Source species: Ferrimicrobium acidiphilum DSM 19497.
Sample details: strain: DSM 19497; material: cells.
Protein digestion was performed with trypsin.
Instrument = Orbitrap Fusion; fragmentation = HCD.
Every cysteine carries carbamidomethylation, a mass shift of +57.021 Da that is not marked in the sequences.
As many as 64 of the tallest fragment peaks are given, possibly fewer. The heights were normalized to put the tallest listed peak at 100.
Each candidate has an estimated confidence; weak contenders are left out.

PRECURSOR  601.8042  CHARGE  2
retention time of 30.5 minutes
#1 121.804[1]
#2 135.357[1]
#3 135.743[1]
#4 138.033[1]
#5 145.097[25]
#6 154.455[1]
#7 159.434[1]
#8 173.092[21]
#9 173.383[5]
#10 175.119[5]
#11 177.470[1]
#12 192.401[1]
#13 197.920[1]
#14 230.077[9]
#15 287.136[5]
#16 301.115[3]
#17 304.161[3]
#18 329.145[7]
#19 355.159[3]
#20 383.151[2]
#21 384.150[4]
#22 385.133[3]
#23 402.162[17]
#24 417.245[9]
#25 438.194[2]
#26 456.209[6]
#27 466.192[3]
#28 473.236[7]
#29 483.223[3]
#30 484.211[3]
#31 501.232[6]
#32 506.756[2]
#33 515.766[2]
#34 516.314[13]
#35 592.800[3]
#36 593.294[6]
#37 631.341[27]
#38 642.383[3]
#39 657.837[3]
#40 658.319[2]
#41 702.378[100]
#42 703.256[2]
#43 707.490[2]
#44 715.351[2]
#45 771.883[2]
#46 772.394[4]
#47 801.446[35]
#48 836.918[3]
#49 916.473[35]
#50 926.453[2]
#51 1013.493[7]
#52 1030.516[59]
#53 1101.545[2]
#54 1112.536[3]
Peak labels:
| m/z | ion |
|---|---|
| 175.119 | y_1 +R |
| 304.161 | y_2 +E |
| 417.245 | y_3 +L |
| 516.314 | y_4 +V |
| 631.341 | y_5 +D |
| 702.378 | y_6 +A |
| 801.446 | y_7 +V |
| 916.473 | y_8 +D |
| 1030.516 | y_9 +N |
| 515.766 | y_9^2 |
| 1101.545 | y_10 +A |
| 173.092 | b_2 +TA |
| 287.136 | b_3 +N |
| 402.162 | b_4 +D |
| 501.232 | b_5 +V |
| 1013.493 | y_9-17 |
| 506.756 | y_9-18^2 |
| 384.150 | b_4-18 |
| 385.133 | b_4-17 |
| 483.223 | b_5-18 |
| 145.097 | a_2 |
| 473.236 | a_5 |
| 592.800 | parent-18^2 |
| 593.294 | parent-17^2 |
| 230.077 | ND internal |
| 301.115 | AND internal |
| 329.145 | NDV internal |
Possible sequences:
  TANDVADVLER	0.99
Modified residues: none | Chemical formula: C49H83N15O20 | Error: -0.0 ppm | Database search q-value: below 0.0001 | Taxon: Ferrimicrobium acidiphilum | Order not shown by the fragments: none